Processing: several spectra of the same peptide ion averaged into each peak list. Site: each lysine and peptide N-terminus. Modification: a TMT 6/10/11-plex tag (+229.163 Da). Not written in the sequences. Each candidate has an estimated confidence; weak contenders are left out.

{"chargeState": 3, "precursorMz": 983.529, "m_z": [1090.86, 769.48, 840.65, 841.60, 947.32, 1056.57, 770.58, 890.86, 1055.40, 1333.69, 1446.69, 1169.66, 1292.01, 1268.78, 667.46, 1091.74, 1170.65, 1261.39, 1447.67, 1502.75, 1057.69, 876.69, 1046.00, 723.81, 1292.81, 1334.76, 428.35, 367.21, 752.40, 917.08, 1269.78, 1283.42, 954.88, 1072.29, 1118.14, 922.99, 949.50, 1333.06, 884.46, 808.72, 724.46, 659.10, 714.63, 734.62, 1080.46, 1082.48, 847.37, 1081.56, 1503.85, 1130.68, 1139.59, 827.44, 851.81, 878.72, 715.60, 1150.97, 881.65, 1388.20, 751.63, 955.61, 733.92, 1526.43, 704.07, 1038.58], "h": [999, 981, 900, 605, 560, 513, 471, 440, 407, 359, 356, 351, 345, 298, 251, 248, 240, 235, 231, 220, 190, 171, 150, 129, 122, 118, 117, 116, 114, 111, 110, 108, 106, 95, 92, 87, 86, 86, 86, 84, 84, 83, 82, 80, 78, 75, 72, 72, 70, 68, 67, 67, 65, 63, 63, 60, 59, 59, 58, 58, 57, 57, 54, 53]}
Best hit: HPHISGVNFDLPHVISEAPPFPGVR, 0.99
Modified residues: only the fixed ones | Formula: C134[13C]4H207N36[15N]O35 | Calculated mass: 2947.5660 Da | Matched intensity: 75% | Bonds covered: 11 of 24 | Protein: Caffeic acid 3-O-methyltransferase (COMT, Q06509) | Protein positions: 223-247 | Order not shown by the fragments: P2-I4, S5-D10, P12-H13, S16-E17, P20-F21, P22-R25
Peak annotations: 428.35 = y4, 769.48 = y7, 1056.57 = y10, 1169.66 = y11, 1268.78 = y12, 1502.75 = y14, 808.72 = y15++, 1118.14 = y21++, 1292.01 = y24++, 367.21 = b1, 1333.69 = b10, 667.46 = b10++, 1446.69 = b11, 723.81 = b11++, 890.86 = b14++, 947.32 = b15++, 1055.40 = b17++, 1090.86 = b18++, 1139.59 = b19++, 1261.39 = b21++, 1038.58 = y10-H2O, 881.65 = b14-H2O++, 752.40 = y7-NH3 or y14++, 840.65 = y8 or b13++, 1046.00 = y19++ or b17-H2O++, 770.58 = y7 iso1, 1057.69 = y10 iso1, 1170.65 = y11 iso1, 1269.78 = y12 iso1, 1334.76 = b10 iso1, 1447.67 = b11 iso1, 1503.85 = y14 iso1

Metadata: The sample was obtained from Zea mays. The technique used to fragment the peptides was CID. Fragments were measured at unit resolution, so match them within 0.5 m/z.